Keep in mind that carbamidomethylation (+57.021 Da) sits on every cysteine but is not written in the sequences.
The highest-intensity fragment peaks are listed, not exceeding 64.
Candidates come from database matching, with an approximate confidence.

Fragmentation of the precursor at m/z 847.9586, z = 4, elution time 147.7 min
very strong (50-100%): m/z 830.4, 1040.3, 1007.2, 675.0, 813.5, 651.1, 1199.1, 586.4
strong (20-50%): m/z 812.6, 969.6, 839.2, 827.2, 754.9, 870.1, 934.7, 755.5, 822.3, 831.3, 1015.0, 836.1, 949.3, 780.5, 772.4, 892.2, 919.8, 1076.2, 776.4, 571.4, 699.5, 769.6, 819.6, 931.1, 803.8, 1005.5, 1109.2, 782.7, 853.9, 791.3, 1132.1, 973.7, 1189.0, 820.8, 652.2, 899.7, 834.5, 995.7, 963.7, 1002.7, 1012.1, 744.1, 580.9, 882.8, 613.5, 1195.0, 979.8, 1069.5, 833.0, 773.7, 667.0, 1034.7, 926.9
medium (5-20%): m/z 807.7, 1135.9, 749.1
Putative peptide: GVGGHAAK(+8)PEQCNDPVIVLAQLINSIQSIVSR(+10)
Match confidence: 90%
Mods: a heavy SILAC label on K8 and a heavy SILAC label on R32
Chemical formula: C133[13C]12H244N38[15N]6O46S
Theoretical neutral mass: 3387.8052 Da
Intensity explained: 18%
Cleavages seen: 9 of 31
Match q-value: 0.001
Observed mass: 3387.805 Da
What each peak is: 571.4 is y5, 613.5 is b18(3+), 699.5 is y6, 812.6 is y7, 813.5 is b16(2+), 870.1 is b17(2+), 882.8 is y16(2+), 899.7 is y8, 919.8 is b18(2+), 1002.7 is b20-H2O(2+), 1132.1 is b22(2+), 1189.0 is b23(2+)

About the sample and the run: The sample derives from Staphylococcus aureus subsp. aureus str. Newman. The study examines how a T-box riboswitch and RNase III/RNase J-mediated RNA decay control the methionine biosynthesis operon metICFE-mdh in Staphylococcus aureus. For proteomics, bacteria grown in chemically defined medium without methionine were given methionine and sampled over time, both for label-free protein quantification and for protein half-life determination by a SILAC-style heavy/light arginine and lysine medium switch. Digestion: trypsin. Fragmentation by CID. Fragment masses are of low resolution, good to about 0.5 m/z.